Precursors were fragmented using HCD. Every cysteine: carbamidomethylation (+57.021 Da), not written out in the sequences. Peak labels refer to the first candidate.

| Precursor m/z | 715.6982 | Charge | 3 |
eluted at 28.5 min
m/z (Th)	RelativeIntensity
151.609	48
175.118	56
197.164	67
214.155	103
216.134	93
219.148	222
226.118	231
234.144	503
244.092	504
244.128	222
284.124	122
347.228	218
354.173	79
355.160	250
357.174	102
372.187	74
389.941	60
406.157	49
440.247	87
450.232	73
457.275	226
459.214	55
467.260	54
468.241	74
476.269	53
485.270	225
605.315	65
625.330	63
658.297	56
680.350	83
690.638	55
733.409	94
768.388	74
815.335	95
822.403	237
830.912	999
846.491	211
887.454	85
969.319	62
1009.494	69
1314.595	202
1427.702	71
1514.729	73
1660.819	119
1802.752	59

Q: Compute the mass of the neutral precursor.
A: Computed: 2144.073 Da. Method: (m/z − 1.00728) × 3.

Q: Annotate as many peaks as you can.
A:
830.912: y14^2+
244.092: internal-DQ
234.144: y2
355.160: b3-NH3
822.403: y14-NH3^2+
226.118: b2-H2O
457.275: a4
485.270: b4
244.128: b2
347.228: y3
846.491: y7
284.124: internal-PAD
1660.819: y14
357.174: internal-DQL
733.409: y6
216.134: a2
887.454: y15^2+
680.350: y11-H2O^2+
354.173: b3-H2O
468.241: b4-NH3
768.388: b7
372.187: b3
605.315: y5
467.260: b4-H2O
476.269: y4

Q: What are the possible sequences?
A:
* KDQLPADECNKLKEEISK (confidence 0.99)

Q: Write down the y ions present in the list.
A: y2, y3, y4, y5, y6, y7, y14 and y15.

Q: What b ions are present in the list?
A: b2, b3, b4 and b7.

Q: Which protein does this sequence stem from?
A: Stress-70 protein, mitochondrial (HSPA9, P38646), residues 600 to 617.

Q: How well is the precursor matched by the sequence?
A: Since the calculated m/z is 715.7001, the error works out to -2.6 ppm.